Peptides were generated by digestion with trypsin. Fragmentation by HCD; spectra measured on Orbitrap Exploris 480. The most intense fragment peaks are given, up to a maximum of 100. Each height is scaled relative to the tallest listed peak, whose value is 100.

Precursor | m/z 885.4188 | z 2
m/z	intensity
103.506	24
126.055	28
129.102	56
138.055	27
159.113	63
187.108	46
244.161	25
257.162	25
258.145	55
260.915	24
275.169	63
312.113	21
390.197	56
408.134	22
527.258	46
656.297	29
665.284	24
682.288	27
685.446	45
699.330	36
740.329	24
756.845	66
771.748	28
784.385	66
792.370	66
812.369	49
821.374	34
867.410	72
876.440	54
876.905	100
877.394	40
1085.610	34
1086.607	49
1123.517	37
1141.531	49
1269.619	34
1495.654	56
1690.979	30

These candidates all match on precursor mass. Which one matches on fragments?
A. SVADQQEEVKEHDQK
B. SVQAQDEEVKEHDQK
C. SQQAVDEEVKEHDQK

The answer is SVADQQEEVKEHDQK, option A. For the b and y ions, the match counts are 14 for A, 10 for B and 8 for C.

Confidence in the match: 99%
Explained peaks: 129.102 y1-H2O | 159.113 a2 | 187.108 b2 | 257.162 y2-H2O | 258.145 b3 | 275.169 y2 | 390.197 y3 | 527.258 y4 | 656.297 y5 | 699.330 y11(2+) | 740.329 b7-H2O | 756.845 y12(2+) | 784.385 y6 | 792.370 y13(2+) | 812.369 b14(2+) | 876.905 prec-NH3(2+) | 1123.517 y9-H2O | 1141.531 y9 | 1269.619 y10 | 1495.654 b13